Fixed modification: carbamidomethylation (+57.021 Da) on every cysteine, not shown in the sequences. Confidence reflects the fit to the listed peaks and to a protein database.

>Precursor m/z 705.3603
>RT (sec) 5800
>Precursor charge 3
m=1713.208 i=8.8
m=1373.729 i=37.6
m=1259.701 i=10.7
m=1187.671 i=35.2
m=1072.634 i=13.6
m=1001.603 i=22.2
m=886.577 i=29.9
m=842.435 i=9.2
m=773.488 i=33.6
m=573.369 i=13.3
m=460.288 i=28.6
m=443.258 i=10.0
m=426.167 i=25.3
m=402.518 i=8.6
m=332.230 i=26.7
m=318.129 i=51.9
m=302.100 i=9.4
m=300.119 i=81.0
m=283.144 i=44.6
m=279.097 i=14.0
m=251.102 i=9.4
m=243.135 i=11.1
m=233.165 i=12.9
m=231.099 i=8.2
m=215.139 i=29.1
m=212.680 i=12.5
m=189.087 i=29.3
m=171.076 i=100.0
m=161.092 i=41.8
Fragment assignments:
m/z 332.23: y_3 +GKK
m/z 460.29: y_4 +Q
m/z 573.37: y_5 +I
m/z 773.49: y_7 +SL
m/z 886.58: y_8 +L
m/z 1001.60: y_9 +D
m/z 1072.63: y_10 +A
m/z 1187.67: y_11 +D
m/z 1373.73: y_13 +DA
m/z 842.44: y_15^2+ +FY
m/z 189.09: b_2 +ST
m/z 318.13: b_3 +E
m/z 443.26: y_4-NH3
m/z 171.08: b_2-H2O
m/z 300.12: b_3-H2O
m/z 161.09: a_2
m/z 215.14: internal-EI-CO
m/z 231.10: internal-TE
m/z 243.14: internal-EI
m/z 251.10: internal-YD-CO
m/z 279.10: internal-YD
m/z 302.10: internal-DAD
m/z 426.17: internal-FYD
Leading candidate: STEIFYDADADLSLIQGKK
Match probability: 99%
Modifications: none
Formula: C94H148N22O33
Calculated mass: 2113.0579 Da
Precursor error: +0.5 ppm
Explained intensity: 87%
Bond coverage: 12 of 18
From protein: Ketol-acid reductoisomerase (ilvC, A0ACD4B1R5)
Protein positions: 2-20
Measured neutral mass: 2113.059 Da
Order not shown by the fragments: S1-T2, F5-Y6, D7-A8, S13-L14, G17-K19

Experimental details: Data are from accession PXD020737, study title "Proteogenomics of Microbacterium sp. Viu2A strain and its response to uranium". Species: Microbacterium sp. Sample details: strain: Viu2A. The proteins had been digested by trypsin. Spectra from Q Exactive HF.